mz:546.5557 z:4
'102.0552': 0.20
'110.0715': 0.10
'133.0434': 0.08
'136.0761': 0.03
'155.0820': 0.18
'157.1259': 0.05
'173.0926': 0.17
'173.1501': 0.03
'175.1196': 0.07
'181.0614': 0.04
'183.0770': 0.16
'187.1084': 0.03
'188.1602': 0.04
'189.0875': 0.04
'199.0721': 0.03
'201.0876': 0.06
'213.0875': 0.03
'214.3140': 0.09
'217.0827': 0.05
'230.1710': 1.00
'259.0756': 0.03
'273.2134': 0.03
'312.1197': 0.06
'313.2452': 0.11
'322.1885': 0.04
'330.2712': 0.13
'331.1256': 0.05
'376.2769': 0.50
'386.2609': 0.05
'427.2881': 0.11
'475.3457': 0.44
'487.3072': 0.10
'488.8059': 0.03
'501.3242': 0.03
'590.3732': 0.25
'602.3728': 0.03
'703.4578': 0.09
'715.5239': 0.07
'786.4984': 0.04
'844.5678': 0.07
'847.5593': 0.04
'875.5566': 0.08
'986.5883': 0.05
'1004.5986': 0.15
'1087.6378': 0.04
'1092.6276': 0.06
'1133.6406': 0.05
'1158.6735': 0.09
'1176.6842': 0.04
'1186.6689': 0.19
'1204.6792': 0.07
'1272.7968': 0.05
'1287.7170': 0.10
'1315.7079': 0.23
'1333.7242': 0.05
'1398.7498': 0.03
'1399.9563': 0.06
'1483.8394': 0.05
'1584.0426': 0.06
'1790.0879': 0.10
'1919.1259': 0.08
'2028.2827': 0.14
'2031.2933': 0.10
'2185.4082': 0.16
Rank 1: EAEC[Carbamidomethyl]K[TMT6plex]K[TMT6plex]EM[Oxidation]LDVK[TMT6plex]
Est. probability: 99%
Calculated mass: 2182.1946 Da
Error: -0.4 ppm
Explained intensity: 61%
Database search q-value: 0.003
Species: Homo sapiens
Precursor neutral mass: 2182.194 Da
Fragment annotation: 102.0552: a1, 133.0434: imm. C(cam), 173.0926: a2, 183.0770: b2-H2O, 201.0876: b2, 230.1710: whole tag, 312.1197: b3-H2O, 376.2769: y1, 475.3457: y2, 590.3732: y3, 703.4578: y4, 786.4984: y5-CH4SO, 844.5678: K[TMT6plex]K[TMT6plex]E internal, 875.5566: C[Carbamidomethyl]K[TMT6plex]K[TMT6plex] internal, 1004.5986: EC[Carbamidomethyl]K[TMT6plex]K[TMT6plex] internal, 1176.6842: a6, 1186.6689: b6-H2O, 1204.6792: b6, 1272.7968: y7-CH4SO, 1315.7079: b7-H2O, 1333.7242: b7, 1790.0879: y9-CH4SO, 1919.1259: y10-CH4SO

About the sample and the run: Sample origin: Homo sapiens. Experimental condition: strain: iPSC line with NKX2-1 GFP and SFTPC tdTomato reporters; material: iPSC-derived alveolar epithelial type 2 cells; genotype: doxycycline-inducible KRAS G12D in AAVS1; extract: whole proteome; tmt mix: doxycycline vs vehicle. Enzyme used for proteolysis: trypsin. MS/MS acquired on Q Exactive HF-X. Peaks come from MaxQuant's processed lists, in which most multiply charged fragments are given as 1+.